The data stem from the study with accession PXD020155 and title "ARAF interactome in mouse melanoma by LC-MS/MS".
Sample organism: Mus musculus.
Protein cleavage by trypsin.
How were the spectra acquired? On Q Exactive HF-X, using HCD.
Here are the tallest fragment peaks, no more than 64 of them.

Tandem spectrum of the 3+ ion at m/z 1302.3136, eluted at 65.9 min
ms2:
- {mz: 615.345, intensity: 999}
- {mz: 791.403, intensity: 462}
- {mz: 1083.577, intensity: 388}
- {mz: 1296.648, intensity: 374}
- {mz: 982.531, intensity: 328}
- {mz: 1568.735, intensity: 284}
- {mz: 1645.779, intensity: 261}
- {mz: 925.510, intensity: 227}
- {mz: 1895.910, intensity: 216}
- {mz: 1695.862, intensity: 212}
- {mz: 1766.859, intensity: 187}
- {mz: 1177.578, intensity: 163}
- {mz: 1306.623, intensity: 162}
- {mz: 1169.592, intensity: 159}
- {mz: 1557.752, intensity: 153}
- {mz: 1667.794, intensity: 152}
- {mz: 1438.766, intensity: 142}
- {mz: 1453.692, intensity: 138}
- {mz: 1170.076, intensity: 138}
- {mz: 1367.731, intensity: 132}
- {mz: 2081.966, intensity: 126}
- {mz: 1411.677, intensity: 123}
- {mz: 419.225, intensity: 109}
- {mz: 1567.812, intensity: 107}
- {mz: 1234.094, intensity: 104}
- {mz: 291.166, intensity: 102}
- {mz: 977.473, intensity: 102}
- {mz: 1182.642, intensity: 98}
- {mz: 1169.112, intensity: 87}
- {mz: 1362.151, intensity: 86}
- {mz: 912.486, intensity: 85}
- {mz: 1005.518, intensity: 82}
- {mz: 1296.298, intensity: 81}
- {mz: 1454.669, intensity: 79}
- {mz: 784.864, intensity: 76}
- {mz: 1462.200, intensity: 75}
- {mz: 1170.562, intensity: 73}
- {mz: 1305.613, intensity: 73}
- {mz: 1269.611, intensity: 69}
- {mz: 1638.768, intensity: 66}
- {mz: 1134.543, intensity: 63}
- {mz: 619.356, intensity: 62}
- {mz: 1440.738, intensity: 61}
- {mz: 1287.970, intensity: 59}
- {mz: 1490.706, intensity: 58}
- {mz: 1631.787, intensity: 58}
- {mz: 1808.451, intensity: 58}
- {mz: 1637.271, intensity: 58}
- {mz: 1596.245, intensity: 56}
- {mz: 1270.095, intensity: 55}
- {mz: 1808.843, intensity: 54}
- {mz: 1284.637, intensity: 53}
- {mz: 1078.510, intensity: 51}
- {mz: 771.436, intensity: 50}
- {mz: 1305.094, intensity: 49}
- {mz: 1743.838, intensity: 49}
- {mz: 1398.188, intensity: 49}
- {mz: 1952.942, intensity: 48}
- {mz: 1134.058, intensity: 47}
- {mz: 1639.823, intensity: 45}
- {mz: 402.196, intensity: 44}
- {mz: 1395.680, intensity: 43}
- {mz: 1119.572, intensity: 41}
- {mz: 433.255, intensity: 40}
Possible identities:
1. YLRSVGDGETVEFDVVEGEKGAEAANVTGPGGVPVQGSK 99%
Mods: none
Elemental formula: C168H266N46O61
Calculated mass: 3903.9127 Da
Precursor mass error: +1.6 ppm
Explained intensity: 85%
Cleavages seen: 28 of 38
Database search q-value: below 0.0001
Protein: Y-box-binding protein 1 (Ybx1, P62960)
Residues: 97-135
Species: Mus musculus
Neutral mass: 3903.919 Da
Annotated peaks: y3+ at 291.166, y4+ at 419.225, y6+ at 615.345, y8+ at 771.436, y10+ at 925.510, y11+ at 982.531, y12+ at 1083.577, y13+ at 1182.642, y15+ at 1367.731, y16+ at 1438.766, y17+ at 1567.812, y19+ at 1695.862, y20++ at 912.486, y22++ at 1005.518, y24++ at 1119.572, y25++ at 1169.112, y32++ at 1557.752, b3+ at 433.255, b5+ at 619.356, b7+ at 791.403, b9+ at 977.473, b10+ at 1078.510, b11+ at 1177.578, b12+ at 1306.623, b13+ at 1453.692, b14+ at 1568.735, b14++ at 784.864, b15+ at 1667.794, b16+ at 1766.859, b17+ at 1895.910, b18+ at 1952.942, b19+ at 2081.966, b21++ at 1134.058, b23++ at 1234.094, b24++ at 1269.611, b26++ at 1362.151, b27++ at 1411.677, b28++ at 1462.200, b29++ at 1490.706, b32++ at 1596.245, b33++ at 1645.779, b35++ at 1743.838, y4-NH3+ at 402.196, b33-NH3++ at 1637.271, p-H2O+++ at 1296.298, p-NH3+++ at 1296.648